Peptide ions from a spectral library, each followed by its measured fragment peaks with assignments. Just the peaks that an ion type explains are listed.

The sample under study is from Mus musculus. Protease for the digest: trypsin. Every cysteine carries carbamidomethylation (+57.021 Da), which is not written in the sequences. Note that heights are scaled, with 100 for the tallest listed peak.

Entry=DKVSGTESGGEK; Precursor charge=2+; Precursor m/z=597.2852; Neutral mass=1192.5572
[226.119, 7] [b2-18]
[333.177, 3] [y3]
[343.193, 5] [b3]
[477.227, 7] [y5]
[487.241, 3] [b5]
[539.771, 10] [y11^2]
[699.322, 3] [b7-18]
[707.321, 13] [y7]
[764.345, 43] [y8]
[833.356, 6] [y9-18]
[851.370, 100] [y9]
[918.416, 7] [b10]
[932.424, 7] [y10-18]
[950.441, 73] [y10]
[1047.440, 6] [b11]
Match confidence: 99%